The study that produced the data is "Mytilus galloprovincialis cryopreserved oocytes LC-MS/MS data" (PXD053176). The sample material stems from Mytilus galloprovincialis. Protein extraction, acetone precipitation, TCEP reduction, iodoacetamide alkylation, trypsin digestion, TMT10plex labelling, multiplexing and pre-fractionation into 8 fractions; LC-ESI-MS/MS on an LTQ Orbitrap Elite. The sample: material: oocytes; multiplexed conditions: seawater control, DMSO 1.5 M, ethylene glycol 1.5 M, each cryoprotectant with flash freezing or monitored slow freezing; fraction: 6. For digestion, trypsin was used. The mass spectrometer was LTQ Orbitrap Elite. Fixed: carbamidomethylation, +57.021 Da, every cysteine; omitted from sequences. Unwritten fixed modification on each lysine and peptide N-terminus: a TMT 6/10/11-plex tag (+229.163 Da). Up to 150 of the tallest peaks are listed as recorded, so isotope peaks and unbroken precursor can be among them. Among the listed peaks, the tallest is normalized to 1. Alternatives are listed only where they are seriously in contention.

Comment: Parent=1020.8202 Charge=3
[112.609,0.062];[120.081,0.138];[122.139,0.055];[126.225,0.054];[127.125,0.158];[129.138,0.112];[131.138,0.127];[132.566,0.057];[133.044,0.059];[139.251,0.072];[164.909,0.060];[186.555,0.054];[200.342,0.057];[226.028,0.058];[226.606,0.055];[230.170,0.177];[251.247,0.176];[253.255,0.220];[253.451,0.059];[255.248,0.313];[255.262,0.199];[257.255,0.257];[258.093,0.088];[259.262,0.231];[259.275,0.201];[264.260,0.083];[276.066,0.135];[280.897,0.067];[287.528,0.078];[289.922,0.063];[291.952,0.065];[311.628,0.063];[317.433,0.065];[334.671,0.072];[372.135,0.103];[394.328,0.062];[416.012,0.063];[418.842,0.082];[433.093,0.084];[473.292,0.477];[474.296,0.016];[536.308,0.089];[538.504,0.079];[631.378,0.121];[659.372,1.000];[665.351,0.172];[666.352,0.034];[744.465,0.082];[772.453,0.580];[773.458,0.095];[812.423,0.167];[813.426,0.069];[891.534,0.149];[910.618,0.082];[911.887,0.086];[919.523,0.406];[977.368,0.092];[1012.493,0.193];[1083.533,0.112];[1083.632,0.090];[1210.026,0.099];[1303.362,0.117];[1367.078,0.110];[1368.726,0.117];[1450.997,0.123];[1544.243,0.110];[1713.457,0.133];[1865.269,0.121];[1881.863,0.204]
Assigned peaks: y2 +CK (536.308) | y3 +E (665.351) | y4 +F (812.423) | y6 +AE (1012.493) | y7 +A (1083.533) | b3 +SGV (473.292) | b4 +W (659.372) | b5 +L (772.453) | b6 +F (919.523) | a4 (631.378) | a5 (744.465) | a6 (891.534) | internal PCN (372.135) | F immonium (120.081) | C(cam) immonium (133.044) | whole tag (230.170) | reporter ion (127.125) | reporter ion (129.138) | reporter ion (131.138) | b3 13C (474.296) | y3 13C (666.352) | b5 13C (773.458) | y4 13C (813.426)
Top candidate: SGVWLFPCNQGQCDVAAEFECK
Match confidence: strong
Other possibilities: none found
Mods: only the fixed ones
Calculated mass: 3059.4345 Da
Explained intensity: 49%
Bond coverage: 9 of 21
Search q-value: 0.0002
Protein: Farnesoic acid O-methyl transferase domain-containing protein (MGAL_10B025937, A0A8B6BT39)
Precursor neutral mass: 3059.439 Da
Residues the ladder does not order: S1-V3, P7-V15, A17-E18, C21-K22